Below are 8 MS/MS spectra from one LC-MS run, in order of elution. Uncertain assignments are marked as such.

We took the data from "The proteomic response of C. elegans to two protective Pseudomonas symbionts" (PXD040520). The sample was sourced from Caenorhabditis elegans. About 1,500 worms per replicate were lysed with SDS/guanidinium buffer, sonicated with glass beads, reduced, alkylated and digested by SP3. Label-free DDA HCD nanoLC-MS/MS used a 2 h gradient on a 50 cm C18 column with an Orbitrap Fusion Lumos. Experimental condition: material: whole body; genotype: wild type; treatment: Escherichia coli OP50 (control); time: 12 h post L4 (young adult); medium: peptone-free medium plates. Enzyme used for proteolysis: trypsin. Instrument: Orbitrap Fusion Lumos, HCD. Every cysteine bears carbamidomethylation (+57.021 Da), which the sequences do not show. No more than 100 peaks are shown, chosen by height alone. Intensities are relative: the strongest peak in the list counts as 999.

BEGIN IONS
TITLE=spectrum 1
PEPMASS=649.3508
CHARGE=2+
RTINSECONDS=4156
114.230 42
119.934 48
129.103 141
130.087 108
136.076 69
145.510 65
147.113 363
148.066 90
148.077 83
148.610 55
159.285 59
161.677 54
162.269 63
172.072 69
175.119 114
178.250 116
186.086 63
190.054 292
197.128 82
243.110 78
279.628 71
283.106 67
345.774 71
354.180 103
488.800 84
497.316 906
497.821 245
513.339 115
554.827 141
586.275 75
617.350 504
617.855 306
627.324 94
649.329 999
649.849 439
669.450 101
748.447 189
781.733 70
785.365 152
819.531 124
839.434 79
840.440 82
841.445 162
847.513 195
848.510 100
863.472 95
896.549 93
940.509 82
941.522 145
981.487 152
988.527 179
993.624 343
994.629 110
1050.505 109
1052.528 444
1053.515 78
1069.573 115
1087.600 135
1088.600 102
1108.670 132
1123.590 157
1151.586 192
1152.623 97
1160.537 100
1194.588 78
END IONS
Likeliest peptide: not identified
Neutral mass: 1296.687 Da

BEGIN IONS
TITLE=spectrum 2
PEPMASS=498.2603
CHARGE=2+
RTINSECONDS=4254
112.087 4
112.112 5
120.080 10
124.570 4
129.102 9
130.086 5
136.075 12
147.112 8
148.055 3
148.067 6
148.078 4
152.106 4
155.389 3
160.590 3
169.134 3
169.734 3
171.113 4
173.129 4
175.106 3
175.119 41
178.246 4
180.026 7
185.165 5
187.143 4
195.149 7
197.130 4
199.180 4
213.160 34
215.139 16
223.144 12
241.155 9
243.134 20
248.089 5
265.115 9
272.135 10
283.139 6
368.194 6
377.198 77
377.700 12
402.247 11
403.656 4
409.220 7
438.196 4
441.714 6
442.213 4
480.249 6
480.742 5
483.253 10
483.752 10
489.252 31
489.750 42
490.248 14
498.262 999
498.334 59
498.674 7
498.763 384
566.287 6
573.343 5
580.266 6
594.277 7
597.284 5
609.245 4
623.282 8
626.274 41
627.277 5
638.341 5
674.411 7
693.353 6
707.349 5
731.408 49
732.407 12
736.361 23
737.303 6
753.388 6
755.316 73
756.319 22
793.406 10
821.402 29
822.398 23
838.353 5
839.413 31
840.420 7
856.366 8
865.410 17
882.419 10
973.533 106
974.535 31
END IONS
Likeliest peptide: unassigned
Neutral mass: 994.506 Da

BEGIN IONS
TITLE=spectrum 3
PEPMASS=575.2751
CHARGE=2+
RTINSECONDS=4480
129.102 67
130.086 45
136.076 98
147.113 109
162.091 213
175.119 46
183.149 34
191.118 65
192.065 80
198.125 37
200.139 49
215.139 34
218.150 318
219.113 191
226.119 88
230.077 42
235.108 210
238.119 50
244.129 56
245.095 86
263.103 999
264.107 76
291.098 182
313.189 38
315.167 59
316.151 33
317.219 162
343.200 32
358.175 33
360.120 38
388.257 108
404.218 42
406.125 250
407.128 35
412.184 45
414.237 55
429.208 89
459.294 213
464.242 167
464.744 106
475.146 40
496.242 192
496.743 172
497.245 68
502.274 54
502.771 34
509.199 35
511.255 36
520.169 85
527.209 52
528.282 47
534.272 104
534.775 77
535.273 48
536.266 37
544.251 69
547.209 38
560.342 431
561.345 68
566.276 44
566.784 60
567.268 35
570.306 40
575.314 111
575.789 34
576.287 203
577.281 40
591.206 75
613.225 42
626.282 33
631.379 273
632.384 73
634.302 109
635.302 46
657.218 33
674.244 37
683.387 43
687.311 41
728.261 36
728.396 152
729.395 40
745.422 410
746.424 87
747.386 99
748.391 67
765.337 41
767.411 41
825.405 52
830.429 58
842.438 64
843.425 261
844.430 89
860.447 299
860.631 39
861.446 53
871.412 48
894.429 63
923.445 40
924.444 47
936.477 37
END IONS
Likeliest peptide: GTPM[+15.9949]IGPM[+15.9949]WK
Probability correct: 90%
Formula: C51H80N12O14S2
Intensity explained: 16%
Backbone bonds with an ion: 6 of 9
Protein: Fatty acid synthase (fasn-1, P91871)
Position in protein: 871-880
Neutral mass: 1148.536 Da
Marked peaks: 147.113 is y1 +K, 577.281 is y4 +PM[+15.9949]W, 634.302 is y5 +G, 747.386 is y6 +I, 894.429 is y7 +M[+15.9949], 496.242 is y8++ +P, 129.102 is y1-H2O, 130.086 is y1-NH3, 570.306 is y5-CH4SO, 683.387 is y6-CH4SO, 830.429 is y7-CH4SO, 464.242 is y8-CH4SO++, 238.119 is b3-H2O, 566.276 is precursor-H2O++, 464.744 is y8-CH4SO++ 13C, 496.743 is y8++ 13C, 497.245 is y8++ 13C2, 635.302 is y5 13C, 748.391 is y6 13C

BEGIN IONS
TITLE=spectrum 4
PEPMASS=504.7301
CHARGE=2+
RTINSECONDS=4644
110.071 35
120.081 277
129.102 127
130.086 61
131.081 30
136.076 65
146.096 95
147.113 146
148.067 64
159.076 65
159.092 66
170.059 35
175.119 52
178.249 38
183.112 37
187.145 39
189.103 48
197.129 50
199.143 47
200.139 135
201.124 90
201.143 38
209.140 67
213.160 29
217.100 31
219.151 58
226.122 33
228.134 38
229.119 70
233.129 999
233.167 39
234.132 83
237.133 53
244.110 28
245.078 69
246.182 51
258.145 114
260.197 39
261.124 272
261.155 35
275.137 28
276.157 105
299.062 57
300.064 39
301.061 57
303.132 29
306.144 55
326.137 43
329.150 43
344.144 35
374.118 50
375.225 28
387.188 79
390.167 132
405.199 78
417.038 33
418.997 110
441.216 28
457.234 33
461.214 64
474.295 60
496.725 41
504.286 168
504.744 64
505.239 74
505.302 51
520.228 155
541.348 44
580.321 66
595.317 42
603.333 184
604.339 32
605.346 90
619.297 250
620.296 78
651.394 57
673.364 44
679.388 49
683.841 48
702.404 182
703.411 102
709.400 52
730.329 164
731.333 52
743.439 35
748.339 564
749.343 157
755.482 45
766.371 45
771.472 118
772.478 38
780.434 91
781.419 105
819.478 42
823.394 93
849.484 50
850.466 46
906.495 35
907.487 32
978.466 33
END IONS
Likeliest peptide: no reliable match
Neutral mass: 1007.446 Da

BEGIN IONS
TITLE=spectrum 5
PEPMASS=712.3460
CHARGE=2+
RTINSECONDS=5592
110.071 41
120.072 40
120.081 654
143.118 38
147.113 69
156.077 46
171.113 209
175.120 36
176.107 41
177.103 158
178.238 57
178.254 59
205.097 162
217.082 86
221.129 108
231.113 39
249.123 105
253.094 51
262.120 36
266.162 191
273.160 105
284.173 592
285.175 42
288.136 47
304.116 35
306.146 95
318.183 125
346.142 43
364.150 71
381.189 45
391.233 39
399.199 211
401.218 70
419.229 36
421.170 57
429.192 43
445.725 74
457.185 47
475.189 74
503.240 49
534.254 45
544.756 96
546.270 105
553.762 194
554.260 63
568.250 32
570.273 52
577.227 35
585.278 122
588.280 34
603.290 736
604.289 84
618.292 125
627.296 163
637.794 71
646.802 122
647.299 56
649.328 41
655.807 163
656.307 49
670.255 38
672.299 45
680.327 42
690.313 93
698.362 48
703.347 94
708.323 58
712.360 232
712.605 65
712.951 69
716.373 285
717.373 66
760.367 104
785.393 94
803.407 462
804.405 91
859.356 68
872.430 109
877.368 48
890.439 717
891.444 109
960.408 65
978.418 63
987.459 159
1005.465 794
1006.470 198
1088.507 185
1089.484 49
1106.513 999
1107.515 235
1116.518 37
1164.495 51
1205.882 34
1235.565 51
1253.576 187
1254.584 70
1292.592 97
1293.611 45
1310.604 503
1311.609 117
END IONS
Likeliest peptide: IGFTDSSIGFDHK
Probability correct: 99%
Formula: C64H94N16O21
Intensity explained: 87%
Backbone bonds with an ion: 12 of 12
Protein: Probable S-adenosylmethionine synthase 1 (sams-1, O17680)
Position in protein: 77-89
Neutral mass: 1422.677 Da
Marked peaks: 147.113 is y1 +K, 284.173 is y2 +H, 399.199 is y3 +D, 546.270 is y4 +F, 603.290 is y5 +G, 716.373 is y6 +I, 803.407 is y7 +S, 890.439 is y8 +S, 445.725 is y8++, 1005.465 is y9 +D, 503.240 is y9++, 1106.513 is y10 +T, 553.762 is y10++, 1253.576 is y11 +F, 627.296 is y11++, 1310.604 is y12 +G, 655.807 is y12++, 171.113 is b2 +IG, 318.183 is b3 +F, 419.229 is b4 +T, 534.254 is b5 +D, 708.323 is b7 +SS, 266.162 is y2-H2O, 381.189 is y3-H2O, 585.278 is y5-H2O, 698.362 is y6-H2O, 785.393 is y7-H2O, 872.430 is y8-H2O, 987.459 is y9-H2O, 1088.507 is y10-H2O, 1089.484 is y10-NH3, 544.756 is y10-H2O++, 1235.565 is y11-H2O, 618.292 is y11-H2O++, 1292.592 is y12-H2O, 646.802 is y12-H2O++, 401.218 is b4-H2O, 690.313 is b7-H2O, 143.118 is a2, 391.233 is a4, 680.327 is a7, 703.347 is precursor-H2O++, 177.103 is int(GF-CO), 205.097 is int(GF), 217.082 is int(TD), 221.129 is int(FT-CO), 231.113 is int(FT-H2O), 249.123 is int(FT), 253.094 is int(DH), 288.136 is int(GFT-H2O), 304.116 is int(TDS), 306.146 is int(GFT), 346.142 is int(FTD-H2O), 364.150 is int(FTD), 421.170 is int(GFTD), 457.185 is int(GFDH), 110.071 is imm. H, 120.081 is imm. F, 285.175 is y2 13C, 554.260 is y10++ 13C, 604.289 is y5 13C, 647.299 is y12-H2O++ 13C, 656.307 is y12++ 13C, 717.373 is y6 13C, 804.405 is y7 13C, 891.444 is y8 13C, 1006.470 is y9 13C, 1107.515 is y10 13C, 1254.584 is y11 13C, 1311.609 is y12 13C

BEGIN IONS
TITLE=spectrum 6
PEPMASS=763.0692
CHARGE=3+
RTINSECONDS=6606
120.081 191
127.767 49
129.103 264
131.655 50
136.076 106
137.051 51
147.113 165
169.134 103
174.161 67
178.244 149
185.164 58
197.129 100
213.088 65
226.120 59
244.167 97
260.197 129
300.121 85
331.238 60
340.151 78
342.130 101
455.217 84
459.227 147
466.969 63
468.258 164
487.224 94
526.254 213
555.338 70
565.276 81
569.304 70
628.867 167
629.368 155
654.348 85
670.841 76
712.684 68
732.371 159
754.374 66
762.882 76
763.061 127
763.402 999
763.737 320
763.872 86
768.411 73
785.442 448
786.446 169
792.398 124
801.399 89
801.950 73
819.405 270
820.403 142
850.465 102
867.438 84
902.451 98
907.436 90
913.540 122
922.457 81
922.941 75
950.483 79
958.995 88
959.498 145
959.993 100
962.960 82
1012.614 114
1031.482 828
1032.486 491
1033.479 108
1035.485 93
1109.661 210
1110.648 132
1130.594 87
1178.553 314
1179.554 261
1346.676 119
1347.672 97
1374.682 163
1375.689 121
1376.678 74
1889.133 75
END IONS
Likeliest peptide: RVPDTYSPDFPVKPEDLAIK
Probability correct: 99%
Formula: C105H163N25O32
Intensity explained: 63%
Backbone bonds with an ion: 13 of 19
Protein: Cullin-associated NEDD8-dissociated protein 1 (cand-1, G5ED41)
Position in protein: 876-895
Neutral mass: 2286.186 Da
Marked peaks: 147.113 is y1 +K, 260.197 is y2 +I, 331.238 is y3 +A, 785.442 is y7, 913.540 is y8 +K, 1012.614 is y9 +V, 1109.661 is y10 +P, 555.338 is y10++, 628.867 is y11++ +F, 468.258 is b4, 569.304 is b5 +T, 732.371 is b6 +Y, 819.405 is b7 +S, 1031.482 is b9 +PD, 1178.553 is b10 +F, 1374.682 is b12 +PV, 922.457 is b16++, 129.103 is y1-H2O, 768.411 is y7-NH3, 958.995 is y17-H2O++, 959.498 is y17-NH3++, 120.081 is b2-NH3++, 226.120 is b4-NH3++, 801.399 is b7-H2O, 1346.676 is a12, 169.134 is int(VP-CO), 197.129 is int(VP), 213.088 is int(PD), 300.121 is int(SPD), 342.130 is int(PED), 455.217 is int(PEDL), 459.227 is int(DFPV), 526.254 is int(PEDLA), 136.076 is imm. Y, 629.368 is y11++ 13C, 786.446 is y7 13C, 820.403 is b7 13C, 959.993 is y17-NH3++ 13C, 1032.486 is b9 13C, 1179.554 is b10 13C, 1347.672 is a12 13C, 1375.689 is b12 13C

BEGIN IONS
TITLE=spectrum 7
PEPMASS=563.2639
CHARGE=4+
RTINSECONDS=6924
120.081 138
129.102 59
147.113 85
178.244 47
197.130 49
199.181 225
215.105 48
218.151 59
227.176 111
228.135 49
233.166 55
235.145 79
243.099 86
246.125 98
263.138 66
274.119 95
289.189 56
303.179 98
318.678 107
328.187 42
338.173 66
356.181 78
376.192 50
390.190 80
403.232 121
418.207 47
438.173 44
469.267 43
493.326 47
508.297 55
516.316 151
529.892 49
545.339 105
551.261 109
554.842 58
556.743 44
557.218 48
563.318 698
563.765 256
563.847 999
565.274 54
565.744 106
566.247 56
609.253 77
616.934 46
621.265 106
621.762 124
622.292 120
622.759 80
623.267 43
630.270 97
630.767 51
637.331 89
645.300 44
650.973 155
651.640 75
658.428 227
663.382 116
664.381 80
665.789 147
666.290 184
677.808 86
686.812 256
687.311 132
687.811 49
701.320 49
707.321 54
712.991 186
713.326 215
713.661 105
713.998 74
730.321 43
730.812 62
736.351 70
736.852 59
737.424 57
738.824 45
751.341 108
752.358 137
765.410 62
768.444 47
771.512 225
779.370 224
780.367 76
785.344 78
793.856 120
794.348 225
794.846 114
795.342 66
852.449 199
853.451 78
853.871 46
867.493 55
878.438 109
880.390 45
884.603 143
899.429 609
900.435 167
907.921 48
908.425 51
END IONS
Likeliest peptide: no confident match
Neutral mass: 2249.026 Da

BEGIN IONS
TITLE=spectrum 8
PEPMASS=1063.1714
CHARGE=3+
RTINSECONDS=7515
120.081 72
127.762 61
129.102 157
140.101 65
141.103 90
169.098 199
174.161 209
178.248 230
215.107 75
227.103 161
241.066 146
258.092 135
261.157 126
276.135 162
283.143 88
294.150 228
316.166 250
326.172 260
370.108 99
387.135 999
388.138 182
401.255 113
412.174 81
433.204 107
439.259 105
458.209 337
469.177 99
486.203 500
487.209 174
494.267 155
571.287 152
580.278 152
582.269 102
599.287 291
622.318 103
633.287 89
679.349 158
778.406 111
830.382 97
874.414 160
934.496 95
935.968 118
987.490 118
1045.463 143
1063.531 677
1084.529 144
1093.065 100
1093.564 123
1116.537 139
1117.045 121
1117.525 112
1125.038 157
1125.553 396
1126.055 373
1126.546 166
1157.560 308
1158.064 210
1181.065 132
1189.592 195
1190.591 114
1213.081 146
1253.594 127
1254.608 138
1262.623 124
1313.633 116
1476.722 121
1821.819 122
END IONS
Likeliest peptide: unidentified
Neutral mass: 3186.492 Da
Seems to contain ions of: CPEVLFQPAFIGM[+15.9949]EGAGIHETTYQSIM[+15.9949]K, charge 3, m/z 1062.84; its peaks: 258.092 is b2, 294.150 is y2, 387.135 is b3, 486.203 is b4, 494.267 is y4, 599.287 is b5, 874.414 is b7